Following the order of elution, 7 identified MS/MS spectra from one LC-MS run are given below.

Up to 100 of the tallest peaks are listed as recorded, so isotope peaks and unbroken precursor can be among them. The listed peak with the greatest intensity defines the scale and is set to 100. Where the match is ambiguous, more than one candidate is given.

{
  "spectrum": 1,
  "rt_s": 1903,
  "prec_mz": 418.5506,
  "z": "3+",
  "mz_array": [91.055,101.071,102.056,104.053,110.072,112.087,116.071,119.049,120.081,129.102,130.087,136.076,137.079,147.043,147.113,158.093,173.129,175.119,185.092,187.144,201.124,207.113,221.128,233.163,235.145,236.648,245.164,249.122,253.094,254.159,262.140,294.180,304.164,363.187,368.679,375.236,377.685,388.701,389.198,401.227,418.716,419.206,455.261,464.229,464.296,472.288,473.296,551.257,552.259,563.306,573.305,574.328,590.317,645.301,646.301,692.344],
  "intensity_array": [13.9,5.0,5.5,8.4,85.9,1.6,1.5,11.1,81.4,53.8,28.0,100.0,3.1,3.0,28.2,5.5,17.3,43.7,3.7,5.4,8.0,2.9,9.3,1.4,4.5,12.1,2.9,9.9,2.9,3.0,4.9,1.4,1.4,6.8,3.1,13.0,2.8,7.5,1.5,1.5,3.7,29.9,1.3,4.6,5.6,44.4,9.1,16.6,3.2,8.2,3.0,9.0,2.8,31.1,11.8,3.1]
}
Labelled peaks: y1 = 175.119, y3 = 375.236, y4 = 472.288, y4(2+) = 236.648, b2 = 254.159, b3 = 401.227, b5 = 645.301, y1-NH3 = 158.093, y4-NH3 = 455.261, internal SL-CO = 173.129, internal PS = 185.092, internal SL = 201.124, internal DH = 253.094, immonium E = 102.056, immonium H = 110.072, immonium R-NH3 = 112.087, immonium F = 120.081, y4 isotope = 473.296, b5 isotope = 646.301
First choice: RPFEDHPSLR (0.99)
Precursor error: -1.0 ppm

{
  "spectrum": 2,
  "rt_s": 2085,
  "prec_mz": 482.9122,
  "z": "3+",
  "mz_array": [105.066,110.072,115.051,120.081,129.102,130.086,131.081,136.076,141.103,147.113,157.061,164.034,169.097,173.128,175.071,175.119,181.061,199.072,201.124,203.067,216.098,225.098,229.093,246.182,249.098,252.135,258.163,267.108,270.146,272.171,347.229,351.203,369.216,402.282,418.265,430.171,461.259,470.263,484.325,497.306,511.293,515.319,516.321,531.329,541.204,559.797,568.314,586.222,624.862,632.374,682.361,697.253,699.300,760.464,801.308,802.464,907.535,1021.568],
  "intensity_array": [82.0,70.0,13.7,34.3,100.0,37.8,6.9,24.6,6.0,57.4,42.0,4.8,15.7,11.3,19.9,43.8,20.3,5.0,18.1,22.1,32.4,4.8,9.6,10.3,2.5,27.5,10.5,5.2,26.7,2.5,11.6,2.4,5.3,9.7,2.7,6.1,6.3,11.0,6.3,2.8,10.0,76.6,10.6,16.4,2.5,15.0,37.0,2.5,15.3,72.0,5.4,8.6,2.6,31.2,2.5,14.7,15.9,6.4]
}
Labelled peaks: y1 = 147.113, y2 = 246.182, y3 = 347.229, y4 = 418.265, y5 = 515.319, y5(2+) = 258.163, y8 = 802.464, y9(2+) = 470.263, b2 = 216.098, y1-H2O = 129.102, y1-NH3 = 130.086, y4-NH3(2+) = 201.124, y5-H2O = 497.306, y9-H2O(2+) = 461.259, b2-NH3 = 199.072, b7-H2O = 801.308, internal PAT-H2O = 252.135, internal PAT = 270.146, internal SIPA = 369.216, internal YEH = 430.171, immonium H = 110.072, immonium Y = 136.076, y5 isotope = 516.321
First choice: SQYEHSSIPATVK (0.99)
Precursor error: -0.2 ppm

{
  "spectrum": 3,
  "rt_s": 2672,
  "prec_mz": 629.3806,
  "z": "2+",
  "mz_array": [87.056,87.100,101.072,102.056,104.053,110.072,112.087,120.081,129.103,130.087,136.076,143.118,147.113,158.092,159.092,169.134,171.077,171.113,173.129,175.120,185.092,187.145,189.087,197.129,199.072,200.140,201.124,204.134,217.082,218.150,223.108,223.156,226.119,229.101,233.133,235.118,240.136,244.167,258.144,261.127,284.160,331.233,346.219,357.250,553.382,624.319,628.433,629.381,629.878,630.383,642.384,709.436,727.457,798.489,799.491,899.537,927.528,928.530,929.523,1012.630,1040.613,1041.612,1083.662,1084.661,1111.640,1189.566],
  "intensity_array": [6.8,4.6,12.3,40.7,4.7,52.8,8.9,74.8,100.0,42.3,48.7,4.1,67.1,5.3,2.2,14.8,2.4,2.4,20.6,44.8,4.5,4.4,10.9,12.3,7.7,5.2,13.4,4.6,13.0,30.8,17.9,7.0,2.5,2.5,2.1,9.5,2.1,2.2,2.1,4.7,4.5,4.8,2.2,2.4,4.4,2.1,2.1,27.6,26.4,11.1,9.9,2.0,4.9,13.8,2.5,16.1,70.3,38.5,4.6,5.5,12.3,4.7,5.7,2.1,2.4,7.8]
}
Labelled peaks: y1 = 147.113, y2 = 218.150, y3 = 331.233, b5 = 553.382, b8 = 798.489, b9 = 927.528, b10 = 1040.613, b11 = 1111.640, y1-H2O = 129.103, y1-NH3 = 130.087, y2-H2O = 200.140, y2-NH3 = 201.124, b7-H2O = 709.436, a9 = 899.537, precursor(2+) = 629.381, immonium E = 102.056, immonium R-NH3 = 112.087, precursor(2+) isotope = 629.878, precursor(2+) 2nd isotope = 630.383, b8 isotope = 799.491, b9 isotope = 928.530, b10 isotope = 1041.612
First choice: RLAVISSAELAK (0.99)
Precursor error: +1.1 ppm

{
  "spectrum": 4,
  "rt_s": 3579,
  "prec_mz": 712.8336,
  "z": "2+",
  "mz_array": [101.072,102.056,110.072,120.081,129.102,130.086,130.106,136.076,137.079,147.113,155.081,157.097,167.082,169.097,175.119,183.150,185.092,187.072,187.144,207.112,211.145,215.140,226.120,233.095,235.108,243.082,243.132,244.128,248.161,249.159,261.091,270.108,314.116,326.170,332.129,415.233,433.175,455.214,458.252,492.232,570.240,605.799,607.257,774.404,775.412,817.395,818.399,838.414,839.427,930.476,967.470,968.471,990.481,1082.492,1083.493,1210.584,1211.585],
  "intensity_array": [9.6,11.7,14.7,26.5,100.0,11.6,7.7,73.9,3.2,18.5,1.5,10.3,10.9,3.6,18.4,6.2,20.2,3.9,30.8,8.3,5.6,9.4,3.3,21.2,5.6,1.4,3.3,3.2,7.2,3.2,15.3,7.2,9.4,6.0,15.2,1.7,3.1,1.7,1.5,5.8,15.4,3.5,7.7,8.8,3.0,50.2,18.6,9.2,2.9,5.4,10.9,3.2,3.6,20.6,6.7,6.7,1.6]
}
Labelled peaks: y1 = 147.113, y2 = 248.161, y4 = 492.232, y5 = 607.257, y7 = 817.395, y8 = 930.476, b2 = 261.091, b3 = 332.129, y1-H2O = 129.102, y1-NH3 = 130.086, b2-H2O = 243.082, b3-H2O = 314.116, a1 = 102.056, a2 = 233.095, internal PLD = 326.170, internal PLDE = 455.214, internal PLDED = 570.240, immonium Y = 136.076, y1-H2O isotope = 130.106, immonium Y isotope = 137.079, y7 isotope = 818.399
First choice: EMAYIPLDEDTK (0.99)
Precursor error: -1.0 ppm

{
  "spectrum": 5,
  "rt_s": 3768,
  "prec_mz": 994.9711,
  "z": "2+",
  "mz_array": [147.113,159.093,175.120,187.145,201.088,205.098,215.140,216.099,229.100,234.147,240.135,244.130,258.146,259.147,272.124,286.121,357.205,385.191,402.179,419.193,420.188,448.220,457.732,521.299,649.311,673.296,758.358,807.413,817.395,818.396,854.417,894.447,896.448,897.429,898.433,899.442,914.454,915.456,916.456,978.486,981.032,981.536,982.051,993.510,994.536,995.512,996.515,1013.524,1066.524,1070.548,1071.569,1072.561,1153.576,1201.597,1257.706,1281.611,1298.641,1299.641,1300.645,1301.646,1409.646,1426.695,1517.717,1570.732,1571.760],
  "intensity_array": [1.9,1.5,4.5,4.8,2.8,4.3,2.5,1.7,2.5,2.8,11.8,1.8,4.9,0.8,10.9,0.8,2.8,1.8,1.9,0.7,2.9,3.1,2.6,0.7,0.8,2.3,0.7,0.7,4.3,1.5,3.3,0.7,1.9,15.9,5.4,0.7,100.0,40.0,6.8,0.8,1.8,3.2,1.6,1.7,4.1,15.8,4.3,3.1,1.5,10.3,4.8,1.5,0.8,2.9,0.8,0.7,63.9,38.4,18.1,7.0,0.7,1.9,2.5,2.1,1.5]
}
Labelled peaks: y1 = 175.120, y5 = 649.311, y7 = 817.395, y8 = 914.454, y9 = 1013.524, y10 = 1070.548, y11 = 1201.597, y12 = 1298.641, y13 = 1426.695, y15 = 1570.732, b3 = 272.124, b4 = 419.193, y8-H2O = 896.448, y8-NH3 = 897.429, y12-NH3 = 1281.611, b7-H2O = 673.296, a3 = 244.130, internal FG = 205.098, internal SQ = 216.099, internal PM = 229.100, internal PMG = 286.121, internal PMGV = 385.191, internal FGSQ = 420.188, y7 isotope = 818.396, y8-NH3 isotope = 898.433, y8-NH3 2nd isotope = 899.442, y8 isotope = 915.456, y8 2nd isotope = 916.456, y12 isotope = 1299.641, y12 2nd isotope = 1300.645, y12 3rd isotope = 1301.646
First choice: DGVFGSQPMGVPPAQQMSR (0.99)
Precursor error: +1.6 ppm

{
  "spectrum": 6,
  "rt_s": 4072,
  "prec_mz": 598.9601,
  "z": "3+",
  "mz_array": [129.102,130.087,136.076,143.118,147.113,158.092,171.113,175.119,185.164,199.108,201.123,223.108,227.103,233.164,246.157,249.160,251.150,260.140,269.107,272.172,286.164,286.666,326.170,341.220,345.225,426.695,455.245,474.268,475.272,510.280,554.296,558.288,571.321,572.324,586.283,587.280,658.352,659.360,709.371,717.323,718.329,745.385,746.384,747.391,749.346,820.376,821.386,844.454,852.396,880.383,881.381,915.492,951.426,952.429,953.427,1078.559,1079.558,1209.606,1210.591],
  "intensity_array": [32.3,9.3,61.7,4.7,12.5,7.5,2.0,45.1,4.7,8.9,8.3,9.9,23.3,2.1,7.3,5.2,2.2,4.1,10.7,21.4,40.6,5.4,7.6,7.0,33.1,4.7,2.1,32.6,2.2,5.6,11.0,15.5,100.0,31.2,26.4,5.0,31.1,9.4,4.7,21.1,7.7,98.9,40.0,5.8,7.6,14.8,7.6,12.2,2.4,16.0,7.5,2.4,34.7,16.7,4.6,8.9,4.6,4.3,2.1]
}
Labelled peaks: y1 = 175.119, y2 = 246.157, y3 = 345.225, y4 = 474.268, y5 = 571.321, y5(2+) = 286.164, y6 = 658.352, y7 = 745.385, y8 = 844.454, y9 = 915.492, y10 = 1078.559, y11 = 1209.606, b5 = 586.283, b6 = 717.323, b7 = 880.383, b8 = 951.426, y1-NH3 = 158.092, y5-NH3 = 554.296, a5 = 558.288, a7 = 852.396, internal AV-CO = 143.118, internal AV = 171.113, internal PE-CO = 199.108, internal PE = 227.103, internal LH = 251.150, internal HM = 269.107, internal PEV = 326.170, internal GFLH = 455.245, immonium Y = 136.076, y5(2+) isotope = 286.666, y4 isotope = 475.272, y5 isotope = 572.324, y6 isotope = 659.360, b6 isotope = 718.329, y7 isotope = 746.384, y7 2nd isotope = 747.391, b7 isotope = 881.381, b8 isotope = 952.429, b8 2nd isotope = 953.427, y10 isotope = 1079.558
First choice: MGFLHMYAVSSPEVAR (0.99)
Precursor error: -0.5 ppm

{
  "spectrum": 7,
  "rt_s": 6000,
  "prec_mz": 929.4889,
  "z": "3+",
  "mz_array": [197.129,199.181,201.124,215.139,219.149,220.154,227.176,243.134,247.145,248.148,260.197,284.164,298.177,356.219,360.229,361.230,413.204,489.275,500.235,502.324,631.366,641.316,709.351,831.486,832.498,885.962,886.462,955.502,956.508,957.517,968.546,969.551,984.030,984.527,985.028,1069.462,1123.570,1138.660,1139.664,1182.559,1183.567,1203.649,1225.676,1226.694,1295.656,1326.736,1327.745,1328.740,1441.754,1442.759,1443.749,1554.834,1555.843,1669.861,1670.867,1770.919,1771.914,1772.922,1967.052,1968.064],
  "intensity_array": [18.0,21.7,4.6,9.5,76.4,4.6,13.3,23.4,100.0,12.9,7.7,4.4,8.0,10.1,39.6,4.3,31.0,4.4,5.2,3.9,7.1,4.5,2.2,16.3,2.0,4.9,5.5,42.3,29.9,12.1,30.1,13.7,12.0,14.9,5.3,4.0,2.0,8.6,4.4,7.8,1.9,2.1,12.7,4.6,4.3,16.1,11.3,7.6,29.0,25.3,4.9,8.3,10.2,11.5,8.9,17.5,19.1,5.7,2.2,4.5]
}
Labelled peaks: y2 = 260.197, y4 = 502.324, y5 = 631.366, y7 = 831.486, y8 = 968.546, y10 = 1138.660, y11 = 1225.676, y12 = 1326.736, y13 = 1441.754, y14 = 1554.834, y15 = 1669.861, y16 = 1770.919, y16(2+) = 885.962, y18 = 1967.052, y18(2+) = 984.030, b2 = 247.145, b3 = 360.229, a2 = 219.149, internal PV = 197.129, internal II-CO = 199.181, internal VT = 201.124, internal IE-CO = 215.139, internal II = 227.176, internal IE = 243.134, internal PVT = 298.177, internal IIE = 356.219, internal PVTD = 413.204, internal PVTDID = 641.316, a2 isotope = 220.154, b2 isotope = 248.148, b3 isotope = 361.230, y16(2+) isotope = 886.462, y8 isotope = 969.551, y18(2+) isotope = 984.527, y18(2+) 2nd isotope = 985.028, y10 isotope = 1139.664, y12 isotope = 1327.745, y12 2nd isotope = 1328.740, y13 isotope = 1442.759, y14 isotope = 1555.843, y15 isotope = 1670.867, y16 isotope = 1771.914, y16 2nd isotope = 1772.922, y18 isotope = 1968.064
First choice: FVIIEMSPVTDIDTSGIHSIEELLK (0.99)
Precursor error: -0.4 ppm

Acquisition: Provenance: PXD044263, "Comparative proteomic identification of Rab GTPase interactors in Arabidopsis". The sample material stems from Arabidopsis thaliana. Experimental condition: strain: Col-0; material: roots; treatment: naphthyl acetic acid; dose: 5 µM; time: 3 days after treatment (17 days growth); medium: 0.3x Murashige and Skoog, 1% sucrose, liquid; extract: anti-GFP co-immunoprecipitation of crosslinked microsomes. Enzymatic digestion was performed using trypsin. Measurements were performed with Q Exactive as the instrument.